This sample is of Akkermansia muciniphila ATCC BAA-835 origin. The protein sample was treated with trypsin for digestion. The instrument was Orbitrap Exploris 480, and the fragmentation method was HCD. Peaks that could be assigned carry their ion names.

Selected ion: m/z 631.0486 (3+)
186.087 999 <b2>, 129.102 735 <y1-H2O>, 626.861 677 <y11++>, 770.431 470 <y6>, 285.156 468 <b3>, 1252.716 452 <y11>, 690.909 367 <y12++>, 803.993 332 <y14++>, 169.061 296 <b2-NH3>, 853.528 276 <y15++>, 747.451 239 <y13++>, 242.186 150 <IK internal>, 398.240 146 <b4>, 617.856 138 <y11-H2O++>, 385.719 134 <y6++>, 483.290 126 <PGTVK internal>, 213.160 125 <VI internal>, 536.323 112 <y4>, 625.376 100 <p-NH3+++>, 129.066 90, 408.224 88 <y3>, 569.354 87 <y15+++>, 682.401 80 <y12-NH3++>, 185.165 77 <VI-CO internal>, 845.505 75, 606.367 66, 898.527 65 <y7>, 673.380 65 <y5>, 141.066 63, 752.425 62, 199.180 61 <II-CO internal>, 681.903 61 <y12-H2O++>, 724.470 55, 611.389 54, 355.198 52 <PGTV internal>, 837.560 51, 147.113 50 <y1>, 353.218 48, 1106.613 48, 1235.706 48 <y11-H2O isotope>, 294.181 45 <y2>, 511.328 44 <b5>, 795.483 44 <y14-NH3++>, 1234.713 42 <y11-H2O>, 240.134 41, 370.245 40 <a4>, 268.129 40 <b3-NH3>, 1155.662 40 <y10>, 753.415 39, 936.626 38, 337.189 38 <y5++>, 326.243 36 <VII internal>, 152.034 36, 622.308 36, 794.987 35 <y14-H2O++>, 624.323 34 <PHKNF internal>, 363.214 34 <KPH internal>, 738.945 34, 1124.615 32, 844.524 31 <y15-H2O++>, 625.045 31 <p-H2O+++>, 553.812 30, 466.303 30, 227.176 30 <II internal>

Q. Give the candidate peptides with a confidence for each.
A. GQVIIKPGTVKPHKNFK, 0.99